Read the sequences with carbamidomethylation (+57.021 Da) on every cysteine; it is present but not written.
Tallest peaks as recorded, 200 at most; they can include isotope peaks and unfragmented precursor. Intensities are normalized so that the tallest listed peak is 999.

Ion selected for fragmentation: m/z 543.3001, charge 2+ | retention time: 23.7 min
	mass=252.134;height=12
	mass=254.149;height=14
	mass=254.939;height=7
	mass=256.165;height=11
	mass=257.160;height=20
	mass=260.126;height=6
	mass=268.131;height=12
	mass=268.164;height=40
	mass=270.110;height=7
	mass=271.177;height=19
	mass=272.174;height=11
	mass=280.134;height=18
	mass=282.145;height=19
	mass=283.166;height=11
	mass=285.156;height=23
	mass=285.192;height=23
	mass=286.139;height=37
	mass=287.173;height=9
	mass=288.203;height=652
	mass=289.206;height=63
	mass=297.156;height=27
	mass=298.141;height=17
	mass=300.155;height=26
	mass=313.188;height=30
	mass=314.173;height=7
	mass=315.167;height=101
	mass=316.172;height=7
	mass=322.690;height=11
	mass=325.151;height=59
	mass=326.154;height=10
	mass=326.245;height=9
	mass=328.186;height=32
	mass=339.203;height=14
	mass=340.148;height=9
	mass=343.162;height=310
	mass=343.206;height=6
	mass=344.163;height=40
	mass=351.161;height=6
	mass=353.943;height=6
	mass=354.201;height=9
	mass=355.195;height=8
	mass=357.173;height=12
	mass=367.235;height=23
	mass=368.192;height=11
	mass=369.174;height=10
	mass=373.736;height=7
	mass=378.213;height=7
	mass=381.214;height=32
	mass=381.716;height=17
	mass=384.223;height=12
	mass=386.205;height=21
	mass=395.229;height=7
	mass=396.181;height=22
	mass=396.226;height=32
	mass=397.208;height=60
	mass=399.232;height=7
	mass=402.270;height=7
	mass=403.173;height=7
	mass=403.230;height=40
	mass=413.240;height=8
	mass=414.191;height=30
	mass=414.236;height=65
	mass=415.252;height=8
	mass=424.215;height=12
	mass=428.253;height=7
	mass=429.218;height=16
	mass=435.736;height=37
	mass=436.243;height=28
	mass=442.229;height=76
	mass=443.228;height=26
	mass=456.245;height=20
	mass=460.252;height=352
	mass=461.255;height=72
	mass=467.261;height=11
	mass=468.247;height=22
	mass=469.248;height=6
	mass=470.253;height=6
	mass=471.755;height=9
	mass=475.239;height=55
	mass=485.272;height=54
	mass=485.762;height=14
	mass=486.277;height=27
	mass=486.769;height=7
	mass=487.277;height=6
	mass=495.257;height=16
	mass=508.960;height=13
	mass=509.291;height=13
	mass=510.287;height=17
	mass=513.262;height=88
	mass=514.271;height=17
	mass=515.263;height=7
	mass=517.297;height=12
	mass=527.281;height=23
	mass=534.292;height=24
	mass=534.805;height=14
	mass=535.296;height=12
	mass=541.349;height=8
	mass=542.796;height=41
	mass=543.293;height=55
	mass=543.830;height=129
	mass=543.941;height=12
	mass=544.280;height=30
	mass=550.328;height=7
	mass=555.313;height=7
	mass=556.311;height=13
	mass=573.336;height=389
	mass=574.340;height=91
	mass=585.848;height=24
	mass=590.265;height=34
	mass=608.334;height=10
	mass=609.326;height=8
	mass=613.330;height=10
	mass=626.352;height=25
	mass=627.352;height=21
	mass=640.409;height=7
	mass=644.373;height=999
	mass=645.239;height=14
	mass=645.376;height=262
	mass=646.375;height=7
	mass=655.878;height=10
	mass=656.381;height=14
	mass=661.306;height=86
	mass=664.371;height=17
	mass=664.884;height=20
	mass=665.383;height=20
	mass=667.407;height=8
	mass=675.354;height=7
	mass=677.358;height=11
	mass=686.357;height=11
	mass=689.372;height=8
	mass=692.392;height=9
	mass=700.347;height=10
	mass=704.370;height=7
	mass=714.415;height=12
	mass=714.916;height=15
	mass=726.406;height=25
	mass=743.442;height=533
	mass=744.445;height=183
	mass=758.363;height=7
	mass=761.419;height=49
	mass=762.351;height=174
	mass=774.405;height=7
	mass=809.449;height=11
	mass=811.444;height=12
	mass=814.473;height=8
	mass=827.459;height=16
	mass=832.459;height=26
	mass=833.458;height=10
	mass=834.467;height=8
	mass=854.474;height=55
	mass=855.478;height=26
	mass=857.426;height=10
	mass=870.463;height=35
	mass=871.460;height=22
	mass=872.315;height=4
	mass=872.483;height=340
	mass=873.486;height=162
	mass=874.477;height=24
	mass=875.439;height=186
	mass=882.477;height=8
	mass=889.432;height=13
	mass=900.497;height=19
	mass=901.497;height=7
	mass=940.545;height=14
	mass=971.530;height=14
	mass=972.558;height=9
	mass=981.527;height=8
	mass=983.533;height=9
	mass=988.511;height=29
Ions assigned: 288.203 is y2 +IR, 403.230 is y3 +D, 460.252 is y4 +G, 573.336 is y5 +I, 287.173 is y5 2+, 644.373 is y6 +A, 322.690 is y6 2+, 743.442 is y7 +V, 872.483 is y8 +E, 343.162 is b4, 442.229 is b5 +V, 513.262 is b6 +A, 626.352 is b7 +I, 271.177 is y2-NH3, 386.205 is y3-NH3, 556.311 is y5-NH3, 854.474 is y8-H2O, 325.151 is b4-H2O, 495.257 is b6-H2O, 315.167 is a4, 414.236 is a5, 485.272 is a6, 534.292 is precursor-H2O 2+, 268.131 is internal GVE-H2O, 282.145 is internal EVA-H2O, 286.139 is internal GVE, 300.155 is internal EVA, 328.186 is internal VEV, 413.240 is internal EVAI, 289.206 is y2 iso1, 316.172 is a4 iso1, 326.154 is b4-H2O iso1, 344.163 is b4 iso1, 461.255 is y4 iso1, 486.277 is a6 iso1, 487.277 is a6 iso2, 574.340 is y5 iso1, 627.352 is b7 iso1, 645.376 is y6 iso1, 646.375 is y6 iso2, 744.445 is y7 iso1, 855.478 is y8-H2O iso1, 873.486 is y8 iso1
Proposed sequence: GGVEVAIGDIR, probability 0.99
Calculated mass: 1084.5877 Da
Precursor mass error: -1.9 ppm
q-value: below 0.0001
Taxon: Myxococcus xanthus
Measured neutral mass: 1084.586 Da
Looks chimeric with: VLLTADGGWR, charge 2, m/z 544.30; its peaks: 326.245 is b3, 475.239 is y4, 590.265 is y5, 661.306 is y6, 762.351 is y7, 875.439 is y8

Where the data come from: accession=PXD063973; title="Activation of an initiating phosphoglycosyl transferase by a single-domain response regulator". This sample is of Myxococcus xanthus DK 1622 origin. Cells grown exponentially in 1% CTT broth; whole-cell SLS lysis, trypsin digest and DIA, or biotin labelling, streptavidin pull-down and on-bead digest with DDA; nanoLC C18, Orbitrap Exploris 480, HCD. Conditions of this sample: strain: DK1622 background; material: cells. Enzymatic digestion was performed using trypsin. Mass spectrometer Orbitrap Exploris 480, fragmentation HCD.